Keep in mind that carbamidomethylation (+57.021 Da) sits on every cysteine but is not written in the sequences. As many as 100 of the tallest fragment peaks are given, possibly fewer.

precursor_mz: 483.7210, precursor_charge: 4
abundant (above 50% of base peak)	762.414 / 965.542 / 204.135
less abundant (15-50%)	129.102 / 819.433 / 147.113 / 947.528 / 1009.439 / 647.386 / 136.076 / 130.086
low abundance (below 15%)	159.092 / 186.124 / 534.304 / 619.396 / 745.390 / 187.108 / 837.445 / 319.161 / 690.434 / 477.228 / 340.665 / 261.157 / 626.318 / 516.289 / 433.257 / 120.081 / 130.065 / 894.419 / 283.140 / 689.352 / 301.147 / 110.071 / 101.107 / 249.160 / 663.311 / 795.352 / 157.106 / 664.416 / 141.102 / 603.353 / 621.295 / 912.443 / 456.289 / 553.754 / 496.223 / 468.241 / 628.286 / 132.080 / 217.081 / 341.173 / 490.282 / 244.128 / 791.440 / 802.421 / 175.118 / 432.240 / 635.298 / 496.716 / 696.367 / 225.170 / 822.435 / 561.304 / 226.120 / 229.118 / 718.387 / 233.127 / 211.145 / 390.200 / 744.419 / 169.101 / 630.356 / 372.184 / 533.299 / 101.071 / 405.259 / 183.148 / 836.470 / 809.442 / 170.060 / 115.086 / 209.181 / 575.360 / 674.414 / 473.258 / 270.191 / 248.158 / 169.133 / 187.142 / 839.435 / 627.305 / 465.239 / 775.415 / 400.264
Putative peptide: DVDHRRDDPYWSENK
Estimated confidence: 99%
PTMs: none
Monoisotopic mass: 1930.8558 Da
Precursor error: -0.5 ppm
Share of listed intensity explained: 25%
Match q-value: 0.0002
Neutral mass: 1930.855 Da
Matched peaks: 101.107 is Imm-K | 110.071 is Imm-H | 129.102 is y(1)-H2O | 130.086 is y(1)-NH3 | 136.076 is Imm-Y | 147.113 is y(1) | 159.092 is Imm-W | 187.108 is a(2) | 244.128 is y(2)-NH3 | 261.157 is y(2) | 372.184 is y(3)-H2O | 390.200 is y(3) | 477.228 is y(4) | 496.223 is b(8)-H2O++ | 496.716 is b(8)-NH3++ | 553.754 is b(9)++ | 663.311 is y(5) | 894.419 is b(7) | 1009.439 is b(8)

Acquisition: Sample: Rattus norvegicus. Conditions of this sample: material: primary hippocampal neurons, immunoprecipitate; time: 10 days in vitro. Proteins were proteolysed with trypsin. Acquisition was done on Q Exactive HF-X. Peaks come from MaxQuant's processed lists, in which most multiply charged fragments are given as 1+.